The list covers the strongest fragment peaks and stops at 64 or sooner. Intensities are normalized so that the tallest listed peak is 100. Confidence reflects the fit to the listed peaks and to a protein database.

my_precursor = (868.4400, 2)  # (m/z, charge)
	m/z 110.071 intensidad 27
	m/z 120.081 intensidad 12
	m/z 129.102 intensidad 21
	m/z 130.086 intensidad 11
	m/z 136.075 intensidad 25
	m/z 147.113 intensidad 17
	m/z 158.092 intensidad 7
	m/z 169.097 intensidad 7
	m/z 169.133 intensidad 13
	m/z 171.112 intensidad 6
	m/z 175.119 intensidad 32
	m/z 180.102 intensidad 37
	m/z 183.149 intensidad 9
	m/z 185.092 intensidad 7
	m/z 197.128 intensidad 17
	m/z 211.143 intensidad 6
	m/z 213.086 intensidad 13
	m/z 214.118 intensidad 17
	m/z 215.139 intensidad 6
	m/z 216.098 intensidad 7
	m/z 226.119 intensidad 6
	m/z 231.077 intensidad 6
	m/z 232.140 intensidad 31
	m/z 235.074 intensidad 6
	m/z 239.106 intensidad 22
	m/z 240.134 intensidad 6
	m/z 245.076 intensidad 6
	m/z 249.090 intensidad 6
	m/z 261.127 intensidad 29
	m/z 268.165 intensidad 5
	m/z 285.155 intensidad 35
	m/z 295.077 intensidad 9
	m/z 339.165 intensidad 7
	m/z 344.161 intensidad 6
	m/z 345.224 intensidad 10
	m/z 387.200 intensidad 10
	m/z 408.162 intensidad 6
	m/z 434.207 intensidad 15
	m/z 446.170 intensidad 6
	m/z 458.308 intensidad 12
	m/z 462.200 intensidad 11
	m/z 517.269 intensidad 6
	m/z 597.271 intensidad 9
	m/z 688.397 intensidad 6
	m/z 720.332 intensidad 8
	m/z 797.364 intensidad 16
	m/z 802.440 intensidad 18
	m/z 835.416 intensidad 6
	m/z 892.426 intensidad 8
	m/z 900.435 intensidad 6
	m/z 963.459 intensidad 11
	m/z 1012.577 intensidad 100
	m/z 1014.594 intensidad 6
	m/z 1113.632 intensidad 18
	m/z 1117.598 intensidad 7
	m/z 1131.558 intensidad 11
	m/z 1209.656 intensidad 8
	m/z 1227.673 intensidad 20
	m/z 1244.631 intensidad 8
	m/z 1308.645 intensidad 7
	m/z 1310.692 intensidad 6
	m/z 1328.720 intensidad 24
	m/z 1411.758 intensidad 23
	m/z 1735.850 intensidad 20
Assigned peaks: 175.119: y1; 232.140: y2; 345.224: y3; 458.308: y4; 688.397: y6; 802.440: y7; 1012.577: y9; 1113.632: y10; 1227.673: y11; 1328.720: y12; 261.127: b2; 408.162: b3; 158.092: y1-NH3; 1209.656: y11-H2O; 1411.758: y13-CH4SO; 197.128: b2-CH4SO; 344.161: b3-CH4SO
Best candidate: IM[Oxidation]M[Oxidation]TNTPINTELIGR
Conf.: 0.99
PTMs: oxidation on M2 and oxidation on M3
Elemental formula: C72H126N20O25S2
Calculated mass: 1734.8644 Da
Precursor error: +0.6 ppm
Explained intensity: 41%
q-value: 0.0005

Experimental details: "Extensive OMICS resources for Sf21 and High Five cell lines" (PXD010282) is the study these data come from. The study covers Spodoptera frugiperda and Trichoplusia ni. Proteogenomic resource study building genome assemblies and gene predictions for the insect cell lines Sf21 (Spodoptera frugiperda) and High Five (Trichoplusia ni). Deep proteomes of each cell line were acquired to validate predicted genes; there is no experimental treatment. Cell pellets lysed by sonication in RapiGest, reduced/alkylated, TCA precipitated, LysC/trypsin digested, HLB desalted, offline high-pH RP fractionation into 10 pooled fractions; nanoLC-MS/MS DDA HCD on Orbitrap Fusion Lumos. Recorded for this sample: strain: Sf21; material: cells; extract: tryptic peptides, high pH reversed-phase prefractionated; method: MaxQuant Andromeda peak list, HCD FTMS. The digesting enzyme was trypsin. The software merged each recognised isotope cluster into one peak at charge 1.